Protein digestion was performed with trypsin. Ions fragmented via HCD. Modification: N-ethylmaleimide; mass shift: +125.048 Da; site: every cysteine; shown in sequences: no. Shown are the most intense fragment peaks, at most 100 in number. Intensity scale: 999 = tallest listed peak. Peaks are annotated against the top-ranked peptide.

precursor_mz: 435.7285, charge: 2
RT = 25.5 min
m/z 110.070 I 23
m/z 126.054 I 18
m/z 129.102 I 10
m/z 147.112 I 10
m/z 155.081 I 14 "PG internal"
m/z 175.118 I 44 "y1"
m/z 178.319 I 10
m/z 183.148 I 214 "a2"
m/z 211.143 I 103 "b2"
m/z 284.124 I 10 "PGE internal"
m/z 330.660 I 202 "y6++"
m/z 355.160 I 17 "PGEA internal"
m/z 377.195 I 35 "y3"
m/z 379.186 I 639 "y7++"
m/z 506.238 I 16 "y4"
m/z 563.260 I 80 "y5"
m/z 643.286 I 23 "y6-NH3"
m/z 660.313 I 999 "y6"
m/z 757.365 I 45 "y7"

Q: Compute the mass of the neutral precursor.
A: The neutral mass is 869.442 Da, from (m/z − 1.00728) × 2.

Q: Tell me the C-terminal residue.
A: Arginine [R].

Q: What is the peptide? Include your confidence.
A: LPPGEAMR 99%

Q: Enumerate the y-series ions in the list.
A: y1, y3, y4, y5, y6 and y7.

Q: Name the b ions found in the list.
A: b2.

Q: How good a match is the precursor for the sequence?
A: The deviation from the calculated m/z of 435.7287 is -0.5 ppm.